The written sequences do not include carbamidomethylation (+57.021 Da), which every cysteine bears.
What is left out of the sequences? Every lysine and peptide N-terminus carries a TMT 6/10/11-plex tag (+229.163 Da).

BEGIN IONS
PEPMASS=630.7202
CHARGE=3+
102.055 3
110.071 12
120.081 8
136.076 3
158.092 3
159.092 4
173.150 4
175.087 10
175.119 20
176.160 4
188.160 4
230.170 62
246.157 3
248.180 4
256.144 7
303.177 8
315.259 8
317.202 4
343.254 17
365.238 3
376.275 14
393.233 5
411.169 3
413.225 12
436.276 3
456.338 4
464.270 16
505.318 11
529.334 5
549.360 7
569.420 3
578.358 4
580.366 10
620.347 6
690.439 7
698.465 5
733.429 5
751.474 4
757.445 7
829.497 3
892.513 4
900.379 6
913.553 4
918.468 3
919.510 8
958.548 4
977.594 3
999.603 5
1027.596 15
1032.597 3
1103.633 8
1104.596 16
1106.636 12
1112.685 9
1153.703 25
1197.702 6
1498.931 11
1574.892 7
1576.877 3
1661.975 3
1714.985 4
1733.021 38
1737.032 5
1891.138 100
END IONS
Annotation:
| m/z | ion |
|---|---|
| 120.081 | F immonium |
| 136.076 | Y immonium |
| 230.170 | tag ion |
| 365.238 | a1 |
| 376.275 | y1 |
| 393.233 | b1 |
| 580.366 | y3 |
| 913.553 | b3 |
| 977.594 | y7 |
| 999.603 | a4 |
| 1027.596 | b4 |
| 1197.702 | b6 |
Possible identities: {"YYKNIGLGFK": 0.90}
Share of listed intensity explained: 22% | Taxon: Homo sapiens

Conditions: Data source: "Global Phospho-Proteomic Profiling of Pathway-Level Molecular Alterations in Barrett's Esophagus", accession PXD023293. Sample source (organism): Homo sapiens. Experimental condition: material: esophageal biopsy; multiplexed: Barrett's esophagus, paired adjacent normal and non-Barrett's control biopsies. Proteolytic enzyme: trypsin. Instrument = Q Exactive HF-X. Where isotope peaks gave a fragment's charge, it was converted to its singly charged m/z.